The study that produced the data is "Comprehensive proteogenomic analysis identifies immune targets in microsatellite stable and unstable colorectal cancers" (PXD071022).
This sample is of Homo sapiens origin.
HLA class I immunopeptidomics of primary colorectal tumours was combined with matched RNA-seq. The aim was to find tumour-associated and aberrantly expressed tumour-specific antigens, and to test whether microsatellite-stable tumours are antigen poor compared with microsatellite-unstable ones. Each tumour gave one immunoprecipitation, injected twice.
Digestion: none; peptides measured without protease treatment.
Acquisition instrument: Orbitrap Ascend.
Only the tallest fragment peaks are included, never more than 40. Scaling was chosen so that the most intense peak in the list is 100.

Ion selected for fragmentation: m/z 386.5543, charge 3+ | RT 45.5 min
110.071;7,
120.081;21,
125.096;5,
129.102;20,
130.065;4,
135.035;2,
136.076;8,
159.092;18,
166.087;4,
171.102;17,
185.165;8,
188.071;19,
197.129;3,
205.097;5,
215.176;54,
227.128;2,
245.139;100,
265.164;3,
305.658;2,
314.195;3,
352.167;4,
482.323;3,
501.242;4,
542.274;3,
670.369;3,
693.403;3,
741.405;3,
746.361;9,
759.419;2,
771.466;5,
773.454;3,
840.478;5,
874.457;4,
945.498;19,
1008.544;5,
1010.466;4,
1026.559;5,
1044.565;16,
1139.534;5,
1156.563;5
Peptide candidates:
- IVAKKEHFW: 99%
Mods: none; Theoretical neutral mass: 1156.6393 Da; Precursor mass error: +1.5 ppm; Protein: Myoferlin (MYOF, Q9NZM1); Protein's organism: Homo sapiens; Neutral mass: 1156.641 Da
Matched peaks: imm. F at 120.081, y7 at 945.498, imm. W at 159.092, y8 at 1044.565, y5 at 746.361, a2 at 185.165, imm. H at 110.071, y8-H2O at 1026.559, y1 at 205.097, y6 at 874.457, y2 at 352.167, internal KEHF at 542.274